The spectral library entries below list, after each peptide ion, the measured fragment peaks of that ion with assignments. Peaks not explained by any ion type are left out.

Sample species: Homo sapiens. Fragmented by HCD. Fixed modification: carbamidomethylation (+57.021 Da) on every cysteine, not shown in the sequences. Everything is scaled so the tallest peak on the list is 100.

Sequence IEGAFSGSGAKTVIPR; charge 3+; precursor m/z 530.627
101.071	17	internal GA-CO
102.055	13	immonium E
120.081	100	immonium F
129.066	8	internal GA
175.119	9	y1
187.072	8	internal EG
207.112	8	internal FS-CO
215.139	54	a2
216.098	6	internal SGA
235.107	8	internal FS
243.133	20	b2
255.145	10	y2-NH3
258.107	9	internal EGA
272.172	24	y2
276.134	6	internal GAF
300.155	8	b3
385.257	9	y3
484.328	9	y4
493.295	12	y10²⁺
536.809	23	y11²⁺
585.372	28	y5
610.344	15	y12²⁺
674.373	14	y14²⁺
713.470	16	y6
784.511	7	y7
841.523	19	y8
928.556	12	y9
985.578	26	y10
1072.610	28	y11
Probability correct: 0.99

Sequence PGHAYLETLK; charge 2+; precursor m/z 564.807
110.072	63	immonium H
129.102	36	y1-H2O
130.086	26	y1-NH3
136.076	5	immonium Y
147.113	46	y1
155.082	7	b2
167.093	4	internal GH-CO
181.109	6	internal HA-CO
195.088	16	internal GH
209.104	20	internal HA
215.139	4	internal TL
260.197	19	y2
264.145	4	a3
266.124	6	internal GHA
292.140	37	b3
335.183	11	a4
361.244	25	y3
363.178	26	b4
426.206	9	b8-H2O²⁺
435.212	7	b8²⁺
472.275	4	y4-H2O
478.765	6	y8-H2O²⁺
487.769	100	y8²⁺
490.289	12	y4
498.247	7	a5
516.280	34	y9²⁺
526.242	13	b5
555.802	23	p-H2O²⁺
603.373	15	y5
639.324	10	b6
766.435	51	y6
837.471	76	y7
851.405	19	b8-H2O
869.416	17	b8
964.488	7	b9-H2O
974.532	8	y8
1031.556	15	y9
Probability correct: 0.99